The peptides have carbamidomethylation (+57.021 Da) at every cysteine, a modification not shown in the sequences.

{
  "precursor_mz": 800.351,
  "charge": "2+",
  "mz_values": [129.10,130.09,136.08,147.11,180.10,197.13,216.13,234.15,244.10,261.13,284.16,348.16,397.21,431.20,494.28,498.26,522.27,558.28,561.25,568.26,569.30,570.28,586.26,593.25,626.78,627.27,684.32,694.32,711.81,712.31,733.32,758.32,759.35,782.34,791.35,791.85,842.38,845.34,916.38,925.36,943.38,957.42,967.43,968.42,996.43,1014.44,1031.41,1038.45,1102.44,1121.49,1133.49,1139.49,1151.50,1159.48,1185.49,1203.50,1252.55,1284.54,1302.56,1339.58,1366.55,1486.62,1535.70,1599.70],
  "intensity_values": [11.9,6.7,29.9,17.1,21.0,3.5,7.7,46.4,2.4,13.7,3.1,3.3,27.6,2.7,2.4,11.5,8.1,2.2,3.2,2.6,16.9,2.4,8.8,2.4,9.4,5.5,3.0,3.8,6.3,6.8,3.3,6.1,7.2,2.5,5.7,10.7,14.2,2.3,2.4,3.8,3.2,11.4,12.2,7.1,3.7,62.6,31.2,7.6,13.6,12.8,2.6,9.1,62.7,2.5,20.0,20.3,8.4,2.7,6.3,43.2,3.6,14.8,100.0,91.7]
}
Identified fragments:
- 147.11: y1
- 234.15: y2
- 397.21: y3
- 498.26: y4
- 569.30: y5
- 684.32: y6
- 842.38: y8
- 957.42: y9
- 1014.44: y10
- 1151.50: y11
- 1252.55: y12
- 626.78: y12 2+
- 1339.58: y13
- 1486.62: y14
- 261.13: b2
- 348.16: b3
- 586.26: b5
- 758.32: b7
- 845.34: b8
- 916.38: b9
- 1031.41: b10
- 1102.44: b11
- 1203.50: b12
- 1366.55: b13
- 129.10: y1-H2O
- 130.09: y1-NH3
- 216.13: y2-H2O
- 996.43: y10-H2O
- 1133.49: y11-H2O
- 197.13: b2-CH4SO
- 284.16: b3-CH4SO
- 431.20: b4-H2O
- 522.27: b5-CH4SO
- 568.26: b5-H2O
- 694.32: b7-CH4SO
- 1038.45: b11-CH4SO
- 1185.49: b12-H2O
- 593.25: b12-H2O 2+
- 1302.56: b13-CH4SO
- 791.35: p-H2O 2+
- 791.85: p-NH3 2+
- 1599.70: p
- 136.08: immonium Y
Candidates, best first:
1) LM(ox)STHGDSADATYSK (confidence 99%)
PTMs: oxidation on M2 | Theoretical neutral mass: 1598.6883 Da | Explained intensity: 76% | Backbone bonds with an ion: 14 of 14 | Protein match: Spectrin alpha chain isoform X1 (LOC113494614, A0A7E5VKL6) | Observed mass: 1598.687 Da | Residues whose order the peaks leave open: none

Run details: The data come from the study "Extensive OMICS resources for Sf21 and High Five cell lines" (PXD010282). The study's record names Spodoptera frugiperda and Trichoplusia ni. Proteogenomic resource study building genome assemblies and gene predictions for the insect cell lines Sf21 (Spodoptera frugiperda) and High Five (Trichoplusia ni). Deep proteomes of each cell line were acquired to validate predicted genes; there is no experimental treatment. Sample conditions: strain: High Five; material: cells; extract: tryptic peptides, high pH reversed-phase prefractionated; method: MaxQuant Andromeda peak list, HCD FTMS. The proteins had been digested by trypsin. Where isotope peaks gave a fragment's charge, it was converted to its singly charged m/z.